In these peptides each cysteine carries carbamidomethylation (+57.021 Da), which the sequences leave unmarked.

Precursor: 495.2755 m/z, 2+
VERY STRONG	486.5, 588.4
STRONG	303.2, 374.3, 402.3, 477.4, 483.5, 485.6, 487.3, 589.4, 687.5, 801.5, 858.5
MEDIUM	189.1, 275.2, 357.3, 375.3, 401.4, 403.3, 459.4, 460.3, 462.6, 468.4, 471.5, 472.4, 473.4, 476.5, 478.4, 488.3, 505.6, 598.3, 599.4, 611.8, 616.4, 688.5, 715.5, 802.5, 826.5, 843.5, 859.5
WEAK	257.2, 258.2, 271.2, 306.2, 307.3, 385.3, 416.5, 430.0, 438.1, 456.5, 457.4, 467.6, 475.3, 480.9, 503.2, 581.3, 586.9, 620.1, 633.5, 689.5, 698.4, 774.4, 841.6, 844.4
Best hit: MGNVTIVQK (prob. 0.99)
PTMs: none
Molecular formula: C42H76N12O13S
Precursor mass error: -1.1 ppm
Share of listed intensity explained: 73%
Cleavages seen: 8 of 8
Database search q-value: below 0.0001
Taxon: Magallana gigas
Observed mass: 988.536 Da
Residues the ladder does not order: none
Peak labels: 189.1 b_2, 257.2 y_2-H2O, 258.2 y_2-NH3, 303.2 b_3, 357.3 y_3-NH3, 374.3 y_3, 375.3 y_3 isotope, 385.3 b_4-NH3, 402.3 b_4, 403.3 b_4 isotope, 486.5 prec-H2O++, 487.3 y_4, 488.3 y_4 isotope, 503.2 b_5, 588.4 y_5, 589.4 y_5 isotope, 598.3 b_6-H2O, 599.4 b_6-NH3, 616.4 b_6, 687.5 y_6, 688.5 y_6 isotope, 698.4 b_7-NH3, 715.5 b_7, 801.5 y_7, 802.5 y_7 isotope, 826.5 b_8-NH3, 843.5 b_8, 844.4 b_8 isotope, 858.5 y_8, 859.5 y_8 isotope

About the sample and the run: Sample from Magallana gigas. The sample: material: gill mitochondria; extract: phosphoprotein-enriched mitochondrial proteins. Proteins were proteolysed with trypsin. Low-resolution MS/MS; allow 0.5 m/z on fragment masses.